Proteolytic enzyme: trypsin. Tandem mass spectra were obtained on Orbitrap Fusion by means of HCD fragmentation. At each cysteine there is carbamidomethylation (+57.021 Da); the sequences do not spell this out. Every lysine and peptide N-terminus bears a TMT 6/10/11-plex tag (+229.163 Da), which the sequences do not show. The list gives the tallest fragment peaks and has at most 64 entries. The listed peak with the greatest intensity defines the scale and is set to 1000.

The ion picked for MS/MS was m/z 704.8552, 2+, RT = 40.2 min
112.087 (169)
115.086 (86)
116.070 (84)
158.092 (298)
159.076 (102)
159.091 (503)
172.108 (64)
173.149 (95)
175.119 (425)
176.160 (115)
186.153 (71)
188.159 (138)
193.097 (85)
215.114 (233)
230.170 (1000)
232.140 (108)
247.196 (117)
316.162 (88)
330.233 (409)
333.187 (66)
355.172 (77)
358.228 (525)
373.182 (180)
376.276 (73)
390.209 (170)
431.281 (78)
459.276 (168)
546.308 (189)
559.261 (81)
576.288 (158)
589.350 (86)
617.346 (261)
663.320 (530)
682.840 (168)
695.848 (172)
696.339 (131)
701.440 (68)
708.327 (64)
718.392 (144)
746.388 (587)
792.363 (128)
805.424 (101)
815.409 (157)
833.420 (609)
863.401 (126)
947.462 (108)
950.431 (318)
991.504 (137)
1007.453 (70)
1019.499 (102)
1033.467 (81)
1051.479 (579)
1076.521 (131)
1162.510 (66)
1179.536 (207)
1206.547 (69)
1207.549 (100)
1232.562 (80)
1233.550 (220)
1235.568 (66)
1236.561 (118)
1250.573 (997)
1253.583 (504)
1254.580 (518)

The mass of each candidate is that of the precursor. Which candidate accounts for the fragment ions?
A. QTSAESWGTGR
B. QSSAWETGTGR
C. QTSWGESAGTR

Answer: A, QTSAESWGTGR.

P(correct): 99%
Marked peaks: 230.170 is whole tag, 833.420 is b6+, 746.388 is b5+, 1051.479 is y10+, 663.320 is y6+, 358.228 is b1+, 159.091 is imm. W, 175.119 is y1+, 330.233 is a1+, 950.431 is y9+, 158.092 is y1-NH3+, 617.346 is b4+, 215.114 is y2-NH3+, 546.308 is b3+, 373.182 is y4-NH3+, 695.848 is parent-H2O++, 390.209 is y4+, 112.087 is imm. R-NH3, 459.276 is b2+, 576.288 is y5+, 815.409 is b6-H2O+, 718.392 is a5+, 991.504 is a7+, 696.339 is parent-NH3++, 1076.521 is b8+, 792.363 is y7+, 863.401 is y8+, 232.140 is y2+, 1019.499 is b7+, 159.076 is int. SA, 805.424 is a6+, 316.162 is y3-NH3+, 589.350 is a4+, 1033.467 is y10-H2O+, 559.261 is y5-NH3+, 431.281 is a2+, 333.187 is y3+